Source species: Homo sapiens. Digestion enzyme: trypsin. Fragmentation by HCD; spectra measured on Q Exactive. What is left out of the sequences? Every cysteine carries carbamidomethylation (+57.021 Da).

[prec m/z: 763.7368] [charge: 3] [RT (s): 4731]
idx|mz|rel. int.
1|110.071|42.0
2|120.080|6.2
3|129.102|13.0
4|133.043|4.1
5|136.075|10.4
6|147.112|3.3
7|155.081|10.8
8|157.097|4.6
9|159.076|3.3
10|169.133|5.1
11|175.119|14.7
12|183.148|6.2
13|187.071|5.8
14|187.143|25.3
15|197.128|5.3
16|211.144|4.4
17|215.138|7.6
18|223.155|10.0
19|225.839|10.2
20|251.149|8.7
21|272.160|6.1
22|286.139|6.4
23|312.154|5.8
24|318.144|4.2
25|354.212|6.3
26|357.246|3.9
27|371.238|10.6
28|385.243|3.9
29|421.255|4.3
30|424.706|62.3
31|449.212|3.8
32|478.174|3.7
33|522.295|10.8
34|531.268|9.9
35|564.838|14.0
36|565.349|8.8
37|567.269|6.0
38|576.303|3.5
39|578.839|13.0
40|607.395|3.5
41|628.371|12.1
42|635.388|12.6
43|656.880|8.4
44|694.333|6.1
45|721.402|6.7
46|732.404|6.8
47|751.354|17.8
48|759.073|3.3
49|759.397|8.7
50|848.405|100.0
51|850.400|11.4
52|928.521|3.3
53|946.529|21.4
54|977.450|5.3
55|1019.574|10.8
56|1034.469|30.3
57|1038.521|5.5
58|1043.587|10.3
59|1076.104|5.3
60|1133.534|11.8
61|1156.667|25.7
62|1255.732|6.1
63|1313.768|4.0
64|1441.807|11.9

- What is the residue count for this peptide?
  21 residues long.

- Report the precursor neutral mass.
  With 1.00728 as the proton mass, (m/z − 1.00728) × 3 = 2288.189 Da.

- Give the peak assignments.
  imm H 110.071
int. VG-CO 129.102
imm C(cam) 133.043
imm Y 136.075
int. PG 155.081
int. VG 157.097
int. GE-CO 159.076
y1 175.119
int. PI-CO 183.148
int. GE 187.071
a2 187.143
b2-H2O 197.128
int. PI 211.144
b2 215.138
int. LH-CO 223.155
int. LH 251.149
b3 272.160
int. VGE 286.139
int. PVD 312.154
int. PGY 318.144
y3-NH3 354.212
a4 357.246
y3 371.238
b4 385.243
int. GLLH 421.255
y7++ 424.706
int. HPVD 449.212
int. PGYC 478.174
b10++ 522.295
y4 531.268
y10++ 567.269
b11++ 578.839
a6 607.395
b12++ 628.371
b6 635.388
b13++ 656.880
y5 694.333
b14++ 721.402
y6 751.354
y7 848.405
b9-H2O 928.521
b9 946.529
y8 977.450
y9 1034.469
b10 1043.587
y10 1133.534
b11 1156.667
b12 1255.732
b14 1441.807

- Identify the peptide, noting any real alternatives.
  1. TLGLLHPVDPIVGEPGYCPVR, 99%

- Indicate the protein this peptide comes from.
  Bromodomain-containing protein 7 (BRD7, Q9NPI1), residues 350 to 370.

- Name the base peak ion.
  The m/z 848.405 peak is y7, meaning the last 7 residues (PGYCPVR), charge 1+.